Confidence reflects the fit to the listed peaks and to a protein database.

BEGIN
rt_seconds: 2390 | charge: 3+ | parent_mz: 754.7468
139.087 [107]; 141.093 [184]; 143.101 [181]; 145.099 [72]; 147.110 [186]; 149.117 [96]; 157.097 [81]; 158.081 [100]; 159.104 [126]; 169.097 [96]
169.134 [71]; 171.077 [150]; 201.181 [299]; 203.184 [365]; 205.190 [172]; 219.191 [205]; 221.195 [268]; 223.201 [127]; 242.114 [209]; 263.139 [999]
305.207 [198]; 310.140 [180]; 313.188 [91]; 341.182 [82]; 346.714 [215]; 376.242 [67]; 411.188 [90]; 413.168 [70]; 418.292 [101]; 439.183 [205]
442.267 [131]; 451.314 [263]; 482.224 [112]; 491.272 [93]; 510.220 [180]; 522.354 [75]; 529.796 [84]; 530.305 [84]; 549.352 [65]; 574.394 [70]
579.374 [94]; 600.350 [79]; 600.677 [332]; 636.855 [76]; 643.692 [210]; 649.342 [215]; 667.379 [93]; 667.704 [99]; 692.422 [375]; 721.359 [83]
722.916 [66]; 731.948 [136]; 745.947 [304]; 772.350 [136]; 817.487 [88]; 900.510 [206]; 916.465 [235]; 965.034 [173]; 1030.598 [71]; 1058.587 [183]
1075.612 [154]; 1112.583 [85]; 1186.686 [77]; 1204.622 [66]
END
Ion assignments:
263.14: y2+
772.35: y7+
418.29: b1+
574.39: b2+
1058.59: b8+
529.80: b8++
745.95: b9++
900.51: b12++
965.03: b13++
1030.60: a8+
242.11: int PGS
310.14: int PPD
413.17: int PDEA
439.18: int PPDE
510.22: int PPDEA
Potential peptides: {"(+304.21)-LRPGSGGEK(+304.21)PPDEAPF": "good, 85%"}
PTMs: an iTRAQ 8-plex tag on the N-terminus and an iTRAQ 8-plex tag on K9; Precursor error: -3.5 ppm; Bonds covered: 7 of 15; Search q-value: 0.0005; Cleavage: one end was not made by the enzyme; Residues whose order the peaks leave open: P3-E8, P10-D12, P15-F16

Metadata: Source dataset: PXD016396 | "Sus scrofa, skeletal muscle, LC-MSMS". Taxonomy: Sus scrofa domesticus. Digestion of the proteins employed trypsin. Fragmentation: HCD; instrument: Orbitrap Fusion.